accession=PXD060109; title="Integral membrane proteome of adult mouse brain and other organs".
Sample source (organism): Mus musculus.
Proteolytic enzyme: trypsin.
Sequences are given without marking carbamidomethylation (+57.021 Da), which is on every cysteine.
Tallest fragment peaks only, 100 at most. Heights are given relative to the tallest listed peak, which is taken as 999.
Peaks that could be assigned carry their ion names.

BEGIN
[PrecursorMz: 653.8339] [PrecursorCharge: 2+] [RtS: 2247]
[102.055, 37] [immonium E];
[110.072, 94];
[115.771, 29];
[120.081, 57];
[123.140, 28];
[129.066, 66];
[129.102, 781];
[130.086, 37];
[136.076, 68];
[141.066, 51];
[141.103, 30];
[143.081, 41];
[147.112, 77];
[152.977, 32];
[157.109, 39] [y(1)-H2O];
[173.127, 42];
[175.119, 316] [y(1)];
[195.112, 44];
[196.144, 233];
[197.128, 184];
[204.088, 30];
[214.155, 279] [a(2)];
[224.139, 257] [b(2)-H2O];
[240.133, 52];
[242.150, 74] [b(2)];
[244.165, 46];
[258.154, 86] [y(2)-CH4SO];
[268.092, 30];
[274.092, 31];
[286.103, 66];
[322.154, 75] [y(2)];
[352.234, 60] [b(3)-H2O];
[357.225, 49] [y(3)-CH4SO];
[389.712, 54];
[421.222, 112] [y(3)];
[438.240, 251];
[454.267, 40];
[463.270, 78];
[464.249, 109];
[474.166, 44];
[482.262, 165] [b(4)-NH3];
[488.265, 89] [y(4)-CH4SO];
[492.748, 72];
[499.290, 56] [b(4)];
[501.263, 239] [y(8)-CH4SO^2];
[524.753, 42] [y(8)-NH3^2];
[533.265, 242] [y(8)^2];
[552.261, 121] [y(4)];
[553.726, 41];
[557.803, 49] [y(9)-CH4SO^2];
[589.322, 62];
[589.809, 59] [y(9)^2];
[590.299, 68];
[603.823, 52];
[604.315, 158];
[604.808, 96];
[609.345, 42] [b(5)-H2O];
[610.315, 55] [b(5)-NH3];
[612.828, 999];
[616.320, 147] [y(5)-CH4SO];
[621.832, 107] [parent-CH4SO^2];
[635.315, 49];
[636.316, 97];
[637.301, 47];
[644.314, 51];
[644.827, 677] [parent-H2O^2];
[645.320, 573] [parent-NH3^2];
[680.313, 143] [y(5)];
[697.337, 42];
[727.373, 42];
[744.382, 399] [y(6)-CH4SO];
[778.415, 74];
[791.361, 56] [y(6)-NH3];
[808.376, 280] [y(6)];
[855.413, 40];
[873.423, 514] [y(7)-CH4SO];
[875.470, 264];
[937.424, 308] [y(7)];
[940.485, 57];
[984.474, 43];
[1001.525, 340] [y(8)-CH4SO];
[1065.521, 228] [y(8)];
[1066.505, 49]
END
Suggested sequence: QLKEQQMVM[Oxidation]R, 98%
Theoretical neutral mass: 1305.6533 Da; Intensity explained: 55%; Cleavages seen: 9 of 9; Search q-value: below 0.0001; Precursor neutral mass: 1305.653 Da; Order taken from the database: none